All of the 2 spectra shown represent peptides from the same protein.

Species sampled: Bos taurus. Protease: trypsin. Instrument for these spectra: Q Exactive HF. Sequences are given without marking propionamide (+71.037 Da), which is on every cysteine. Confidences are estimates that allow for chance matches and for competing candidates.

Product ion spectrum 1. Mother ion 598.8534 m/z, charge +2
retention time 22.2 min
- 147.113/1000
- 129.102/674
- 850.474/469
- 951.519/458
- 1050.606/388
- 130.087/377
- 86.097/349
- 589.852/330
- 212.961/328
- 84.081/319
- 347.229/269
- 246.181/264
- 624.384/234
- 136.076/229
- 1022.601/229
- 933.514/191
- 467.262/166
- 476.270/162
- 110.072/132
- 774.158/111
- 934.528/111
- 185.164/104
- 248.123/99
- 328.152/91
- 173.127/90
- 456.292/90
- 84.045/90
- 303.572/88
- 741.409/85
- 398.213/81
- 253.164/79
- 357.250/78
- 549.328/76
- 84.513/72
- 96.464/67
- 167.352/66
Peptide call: VSIRPAPETVK, very high, 99%
Peak identities:
- 147.113/1000 = y1
- 129.102/674 = y1-H2O
- 850.474/469 = b8
- 951.519/458 = b9
- 1050.606/388 = b10
- 130.087/377 = y1-NH3
- 86.097/349 = immonium L/I
- 589.852/330 = precursor-H2O++
- 212.961/328 = ?
- 84.081/319 = immonium K-NH3
- 347.229/269 = y3
- 246.181/264 = y2
- 624.384/234 = b6
- 136.076/229 = ?
- 1022.601/229 = a10
- 933.514/191 = b9-H2O
- 467.262/166 = b9-H2O++
- 476.270/162 = y4
- 110.072/132 = ?
- 774.158/111 = ?
- 934.528/111 = ?
- 185.164/104 = ?
- 248.123/99 = ?
- 328.152/91 = int PET
- 173.127/90 = ?
- 456.292/90 = b4
- 84.045/90 = immonium E-H2O
- 303.572/88 = ?
- 741.409/85 = y7
- 398.213/81 = ?
- 253.164/79 = ?
- 357.250/78 = ?
- 549.328/76 = y10++
- 84.513/72 = ?
- 96.464/67 = ?
- 167.352/66 = ?

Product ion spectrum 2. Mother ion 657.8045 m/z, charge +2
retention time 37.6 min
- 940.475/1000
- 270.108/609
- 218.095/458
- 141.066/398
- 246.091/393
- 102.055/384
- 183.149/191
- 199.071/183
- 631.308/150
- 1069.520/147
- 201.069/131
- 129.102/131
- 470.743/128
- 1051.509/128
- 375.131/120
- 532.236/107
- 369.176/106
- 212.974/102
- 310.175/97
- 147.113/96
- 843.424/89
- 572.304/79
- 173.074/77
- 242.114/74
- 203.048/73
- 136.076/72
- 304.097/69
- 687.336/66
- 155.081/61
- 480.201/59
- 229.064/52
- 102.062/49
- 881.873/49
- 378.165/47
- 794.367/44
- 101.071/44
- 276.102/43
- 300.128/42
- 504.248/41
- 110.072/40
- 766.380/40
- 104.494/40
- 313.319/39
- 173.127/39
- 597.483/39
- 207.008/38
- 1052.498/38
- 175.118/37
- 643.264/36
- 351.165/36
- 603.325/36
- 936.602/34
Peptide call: ACEPGVDYVYK, very high, 99%
Peak identities:
- 940.475/1000 = y8
- 270.108/609 = ?
- 218.095/458 = a2
- 141.066/398 = ?
- 246.091/393 = b2
- 102.055/384 = immonium E
- 183.149/191 = ?
- 199.071/183 = ?
- 631.308/150 = int PGVDYV
- 1069.520/147 = y9
- 201.069/131 = ?
- 129.102/131 = y1-H2O
- 470.743/128 = y8++
- 1051.509/128 = y9-H2O
- 375.131/120 = b3
- 532.236/107 = int PGVDY
- 369.176/106 = int PGVD
- 212.974/102 = ?
- 310.175/97 = y2
- 147.113/96 = y1
- 843.424/89 = y7
- 572.304/79 = y4
- 173.074/77 = ?
- 242.114/74 = ?
- 203.048/73 = ?
- 136.076/72 = immonium Y
- 304.097/69 = int CE
- 687.336/66 = y5
- 155.081/61 = int PG
- 480.201/59 = ?
- 229.064/52 = ?
- 102.062/49 = ?
- 881.873/49 = ?
- 378.165/47 = int VDY
- 794.367/44 = ?
- 101.071/44 = ?
- 276.102/43 = int CE-CO
- 300.128/42 = ?
- 504.248/41 = ?
- 110.072/40 = ?
- 766.380/40 = ?
- 104.494/40 = ?
- 313.319/39 = ?
- 173.127/39 = ?
- 597.483/39 = ?
- 207.008/38 = ?
- 1052.498/38 = y9-NH3
- 175.118/37 = ?
- 643.264/36 = ?
- 351.165/36 = ?
- 603.325/36 = ?
- 936.602/34 = ?

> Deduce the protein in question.
Complement C3 (C3, Q2UVX4).